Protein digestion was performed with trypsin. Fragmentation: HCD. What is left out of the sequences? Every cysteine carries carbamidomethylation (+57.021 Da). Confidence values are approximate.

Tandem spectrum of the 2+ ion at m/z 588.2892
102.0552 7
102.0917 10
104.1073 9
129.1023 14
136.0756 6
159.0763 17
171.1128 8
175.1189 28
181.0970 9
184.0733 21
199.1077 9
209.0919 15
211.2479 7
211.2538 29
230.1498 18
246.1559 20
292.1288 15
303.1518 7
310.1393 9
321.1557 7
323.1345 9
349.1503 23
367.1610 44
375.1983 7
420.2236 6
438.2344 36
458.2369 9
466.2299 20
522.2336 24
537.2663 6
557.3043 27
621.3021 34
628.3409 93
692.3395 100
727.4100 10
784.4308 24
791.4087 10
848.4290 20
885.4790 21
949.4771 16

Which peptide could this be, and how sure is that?
EPTGVAVM[Oxidation]EAR
ID confidence: secure, 99%
Alternatives: n/a

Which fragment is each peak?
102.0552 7 a1
102.0917 10 unknown
104.1073 9 unknown
129.1023 14 unknown
136.0756 6 unknown
159.0763 17 internal TG
171.1128 8 internal VA
175.1189 28 y1
181.0970 9 unknown
184.0733 21 unknown
199.1077 9 a2
209.0919 15 b2-H2O
211.2479 7 unknown
211.2538 29 unknown
230.1498 18 unknown
246.1559 20 y2
292.1288 15 unknown
303.1518 7 unknown
310.1393 9 b3-H2O
321.1557 7 unknown
323.1345 9 unknown
349.1503 23 unknown
367.1610 44 b4-H2O
375.1983 7 y3
420.2236 6 unknown
438.2344 36 unknown
458.2369 9 y4-CH4SO
466.2299 20 b5-H2O
522.2336 24 y4
537.2663 6 b6-H2O
557.3043 27 y5-CH4SO
621.3021 34 y5
628.3409 93 y6-CH4SO
692.3395 100 y6
727.4100 10 y7-CH4SO
784.4308 24 y8-CH4SO
791.4087 10 y7
848.4290 20 y8
885.4790 21 y9-CH4SO
949.4771 16 y9

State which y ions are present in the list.
y1, y2, y3, y4, y5, y6, y7, y8 and y9.

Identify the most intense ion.
m/z 692.3395 is assigned as y6, that is, the last 6 residues (AVMEAR), charge 1+.

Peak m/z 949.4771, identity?
The ion observed at m/z 949.4771 is y9. It represents the last 9 residues (TGVAVMEAR), charge 1+.

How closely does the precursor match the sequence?
Taking 588.2899 as the calculated m/z, the error equals -1.2 ppm.